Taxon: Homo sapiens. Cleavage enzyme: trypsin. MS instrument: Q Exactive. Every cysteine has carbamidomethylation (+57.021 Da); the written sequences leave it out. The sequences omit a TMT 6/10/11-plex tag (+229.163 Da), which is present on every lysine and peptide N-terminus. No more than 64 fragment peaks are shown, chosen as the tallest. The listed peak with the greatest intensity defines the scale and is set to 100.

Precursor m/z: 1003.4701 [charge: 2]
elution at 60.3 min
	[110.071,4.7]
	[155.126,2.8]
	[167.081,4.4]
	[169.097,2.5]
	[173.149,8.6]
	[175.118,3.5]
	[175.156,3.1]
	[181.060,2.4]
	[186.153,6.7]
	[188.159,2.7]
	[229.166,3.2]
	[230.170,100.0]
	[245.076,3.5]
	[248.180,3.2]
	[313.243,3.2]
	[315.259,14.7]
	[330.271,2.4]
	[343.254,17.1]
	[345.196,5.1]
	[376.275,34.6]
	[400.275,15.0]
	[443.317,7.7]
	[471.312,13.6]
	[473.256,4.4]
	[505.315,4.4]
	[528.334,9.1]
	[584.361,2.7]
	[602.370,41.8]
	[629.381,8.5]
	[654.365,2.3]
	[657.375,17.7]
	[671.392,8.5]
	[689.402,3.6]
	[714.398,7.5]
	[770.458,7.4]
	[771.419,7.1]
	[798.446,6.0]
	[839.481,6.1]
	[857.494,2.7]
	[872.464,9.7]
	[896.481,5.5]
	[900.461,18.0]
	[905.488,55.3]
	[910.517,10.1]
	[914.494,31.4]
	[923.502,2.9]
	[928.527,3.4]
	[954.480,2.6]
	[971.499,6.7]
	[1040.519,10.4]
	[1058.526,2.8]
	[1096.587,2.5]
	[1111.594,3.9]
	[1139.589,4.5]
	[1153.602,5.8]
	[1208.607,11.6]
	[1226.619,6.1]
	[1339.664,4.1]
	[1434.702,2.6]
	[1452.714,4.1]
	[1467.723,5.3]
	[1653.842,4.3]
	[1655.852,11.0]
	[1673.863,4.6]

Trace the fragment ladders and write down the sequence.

The 2+ precursor at m/z 1003.4701 corresponds to a neutral mass of 2004.926 Da.

y-ion series, C-terminus onward, starting at 19.018 (water plus a proton):
y1 376.275: +357.257 = K(+229.16)
y2 505.315: +129.040 = E
y3 602.370: +97.055 = P
Step from the last y ion to MH+: 1403.56 = a gap, left open

b-ion series, N-terminus onward, starting at 1.007 (a proton):
b1 343.254: +342.247 = L/I with the terminal +229.16
b2 400.275: +57.021 = G
b3 471.312: +71.037 = A
b4 528.334: +57.022 = G
b5 657.375: +129.041 = E
b6 714.398: +57.023 = G
b7 771.419: +57.021 = G
b8 900.461: +129.042 = E
b9 971.499: +71.038 = A

Joining the ladders at b 971.499 and y 602.370: 433.07 = a gap, left open

So far the sequence reads LGAGEGGEA(433.07 Da)PEK, with masses in place of the unread parts. Each L may be isoleucine.

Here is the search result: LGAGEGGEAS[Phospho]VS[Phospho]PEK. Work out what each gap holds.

- S[Phospho]VS[Phospho]: calculated 433.065, observed 433.07
Calculated mass 2004.921 Da; observed 2004.926 Da.

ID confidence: very strong, 99%
Marked peaks:
230.17 → cleaved tag
315.26 → a1
343.25 → b1
376.28 → y1
400.28 → b2
443.32 → a3
471.31 → b3
505.32 → y2
528.33 → b4
584.36 → y3-H2O
602.37 → y3
629.38 → a5
657.38 → b5
671.39 → y4-H3PO4
714.40 → b6
770.46 → y5-H3PO4
771.42 → b7
872.46 → a8
900.46 → b8
954.48 → prec-H3PO4²⁺
971.50 → b9
1040.52 → b10-H3PO4
1139.59 → b11-H3PO4